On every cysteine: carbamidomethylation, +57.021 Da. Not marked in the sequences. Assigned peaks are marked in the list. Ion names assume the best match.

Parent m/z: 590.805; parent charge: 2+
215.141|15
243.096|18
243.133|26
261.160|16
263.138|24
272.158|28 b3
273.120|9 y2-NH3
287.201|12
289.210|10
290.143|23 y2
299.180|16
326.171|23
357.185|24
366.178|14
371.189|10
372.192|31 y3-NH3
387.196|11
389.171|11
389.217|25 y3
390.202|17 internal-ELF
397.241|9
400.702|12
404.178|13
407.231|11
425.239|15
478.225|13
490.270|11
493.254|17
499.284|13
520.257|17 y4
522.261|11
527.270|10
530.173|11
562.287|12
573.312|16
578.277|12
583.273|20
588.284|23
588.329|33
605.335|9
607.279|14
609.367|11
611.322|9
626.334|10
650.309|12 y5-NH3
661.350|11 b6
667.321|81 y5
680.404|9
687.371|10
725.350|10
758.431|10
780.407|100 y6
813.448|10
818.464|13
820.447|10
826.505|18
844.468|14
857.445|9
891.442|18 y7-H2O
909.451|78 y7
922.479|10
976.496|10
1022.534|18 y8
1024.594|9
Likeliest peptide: SALELFMVDR
Confidence: high
Molecular formula: C52H85N13O16S; Calculated mass: 1179.5958 Da; Share of listed intensity explained: 41%; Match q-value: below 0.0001; Precursor neutral mass: 1179.595 Da; Order not fixed by the main ion series: S1-A2, D9-R10

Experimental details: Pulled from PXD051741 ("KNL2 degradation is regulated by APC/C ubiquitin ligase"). The analysed material came from Arabidopsis thaliana. Sample conditions: extract: IgG bead affinity purification, in-gel tryptic digest. The sample was digested using trypsin. These spectra were measured on maXis.